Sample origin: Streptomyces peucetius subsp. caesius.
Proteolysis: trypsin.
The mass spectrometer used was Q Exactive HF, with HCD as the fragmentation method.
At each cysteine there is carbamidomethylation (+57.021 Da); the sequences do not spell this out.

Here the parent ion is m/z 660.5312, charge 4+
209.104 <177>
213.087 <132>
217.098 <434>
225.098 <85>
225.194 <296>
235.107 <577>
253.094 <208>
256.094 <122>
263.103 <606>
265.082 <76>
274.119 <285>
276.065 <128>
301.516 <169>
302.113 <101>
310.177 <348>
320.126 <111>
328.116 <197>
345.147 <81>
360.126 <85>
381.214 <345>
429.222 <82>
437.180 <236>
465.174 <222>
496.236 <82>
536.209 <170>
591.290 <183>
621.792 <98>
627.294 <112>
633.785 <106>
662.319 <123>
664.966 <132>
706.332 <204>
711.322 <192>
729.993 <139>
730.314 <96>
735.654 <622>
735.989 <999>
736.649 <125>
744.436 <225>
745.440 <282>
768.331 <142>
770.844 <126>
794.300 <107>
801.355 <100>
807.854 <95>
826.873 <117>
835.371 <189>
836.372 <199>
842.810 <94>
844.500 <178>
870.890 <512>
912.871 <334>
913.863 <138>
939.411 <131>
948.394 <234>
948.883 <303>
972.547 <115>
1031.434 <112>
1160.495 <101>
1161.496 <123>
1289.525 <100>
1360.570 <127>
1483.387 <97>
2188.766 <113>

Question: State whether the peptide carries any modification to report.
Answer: No, none.

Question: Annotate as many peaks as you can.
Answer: 302.113 (b3-H2O+) | 310.177 (y2+) | 320.126 (b3+) | 328.116 (int(DPD)) | 381.214 (y3+) | 465.174 (int(PDDH)) | 496.236 (y4+) | 536.209 (int(PDDHA)) | 591.290 (y10++) | 664.966 (y17+++) | 706.332 (y12++) | 711.322 (y7+) | 735.654 (y19+++) | 735.989 (y19+++ 13C) | 770.844 (y13++) | 826.873 (y14-NH3++) | 835.371 (y14++) | 870.890 (y15++) | 939.411 (y16++) | 1160.495 (y20++)

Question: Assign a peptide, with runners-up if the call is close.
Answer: GDFDPDDHAEETEQRWGGTDAYK (prob. 99%)

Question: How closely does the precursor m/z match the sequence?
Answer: Referenced to the computed m/z of 660.5284, the error is +4.3 ppm.

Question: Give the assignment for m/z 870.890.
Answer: m/z 870.890 = y15++; the last 15 residues (AEETEQRWGGTDAYK), charge 2+.

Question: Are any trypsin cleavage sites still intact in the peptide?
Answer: Total missed: 1 (after R15).

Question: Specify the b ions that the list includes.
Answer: b3.